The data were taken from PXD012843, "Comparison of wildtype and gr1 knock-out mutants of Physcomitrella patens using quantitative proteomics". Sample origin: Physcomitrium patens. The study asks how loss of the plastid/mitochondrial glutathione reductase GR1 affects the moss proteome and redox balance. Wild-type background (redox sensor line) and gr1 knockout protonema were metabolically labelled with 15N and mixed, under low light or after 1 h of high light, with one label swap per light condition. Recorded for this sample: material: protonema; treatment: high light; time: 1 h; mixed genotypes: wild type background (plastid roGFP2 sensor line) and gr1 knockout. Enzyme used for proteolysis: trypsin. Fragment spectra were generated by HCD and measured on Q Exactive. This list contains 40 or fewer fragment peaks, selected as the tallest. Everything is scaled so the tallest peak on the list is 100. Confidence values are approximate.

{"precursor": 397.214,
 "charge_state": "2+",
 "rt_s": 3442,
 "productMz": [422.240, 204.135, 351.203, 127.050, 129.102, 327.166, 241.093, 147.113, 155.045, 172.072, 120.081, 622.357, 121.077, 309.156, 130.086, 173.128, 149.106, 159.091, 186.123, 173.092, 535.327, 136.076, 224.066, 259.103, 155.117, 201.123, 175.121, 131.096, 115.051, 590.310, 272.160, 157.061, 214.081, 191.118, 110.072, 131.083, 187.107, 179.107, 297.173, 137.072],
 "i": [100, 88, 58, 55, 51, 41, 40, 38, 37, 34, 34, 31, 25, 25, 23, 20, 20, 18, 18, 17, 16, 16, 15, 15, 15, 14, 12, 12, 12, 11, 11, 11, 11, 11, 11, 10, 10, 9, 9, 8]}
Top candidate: GNSIAFGK
Certainty: very strong
Molecular formula: C35H56N10O11 | Theoretical neutral mass: 792.4130 Da | Bonds covered: 6 of 7 | Taxon: Physcomitrium patens | Measured neutral mass: 792.413 Da
Fragment matches: 147.113 -> y1 | 204.135 -> y2 | 351.203 -> y3 | 422.240 -> y4 | 535.327 -> y5 | 622.357 -> y6 | 172.072 -> b2 | 259.103 -> b3 | 129.102 -> y1-H2O | 130.086 -> y1-NH3 | 186.123 -> y2-H2O | 187.107 -> y2-NH3 | 155.045 -> b2-NH3 | 241.093 -> b3-H2O | 173.128 -> internal SI-CO | 201.123 -> internal SI | 272.160 -> internal SIA | 120.081 -> imm(F)